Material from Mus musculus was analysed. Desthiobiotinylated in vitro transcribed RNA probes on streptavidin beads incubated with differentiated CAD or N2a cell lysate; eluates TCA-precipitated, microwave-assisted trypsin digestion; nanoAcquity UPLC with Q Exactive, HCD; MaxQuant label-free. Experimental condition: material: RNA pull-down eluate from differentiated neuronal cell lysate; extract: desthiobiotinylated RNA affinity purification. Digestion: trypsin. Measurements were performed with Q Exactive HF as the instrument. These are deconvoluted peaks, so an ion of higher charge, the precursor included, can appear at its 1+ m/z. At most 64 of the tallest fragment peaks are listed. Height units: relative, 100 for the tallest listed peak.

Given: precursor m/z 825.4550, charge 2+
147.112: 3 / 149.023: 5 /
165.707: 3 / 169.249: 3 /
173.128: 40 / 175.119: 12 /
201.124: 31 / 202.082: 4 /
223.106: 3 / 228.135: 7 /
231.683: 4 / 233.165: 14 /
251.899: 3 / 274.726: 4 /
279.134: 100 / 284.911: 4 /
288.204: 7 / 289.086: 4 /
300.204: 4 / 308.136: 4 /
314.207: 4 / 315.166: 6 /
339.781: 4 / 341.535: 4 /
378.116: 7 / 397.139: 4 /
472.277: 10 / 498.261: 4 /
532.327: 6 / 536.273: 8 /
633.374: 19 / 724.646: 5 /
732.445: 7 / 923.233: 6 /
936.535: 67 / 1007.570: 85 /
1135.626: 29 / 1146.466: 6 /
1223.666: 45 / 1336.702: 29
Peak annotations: 1007.570 = y9; 936.535 = y8; 173.128 = a2; 201.124 = b2; 1135.626 = y10; 1336.702 = y12; 633.374 = y5; 175.119 = y1; 288.204 = y2; 732.445 = y6; 228.135 = int. IN; 532.327 = y4; 315.166 = int. INS; 498.261 = b5-NH3; 314.207 = b3; 202.082 = int. NS
Possible identities:
1) SLINSQAGFVTMILR [firm]
Mods: none | Molecular formula: C73H124N20O21S | Theoretical neutral mass: 1648.8971 Da | Matched intensity: 58% | Neutral mass: 1648.895 Da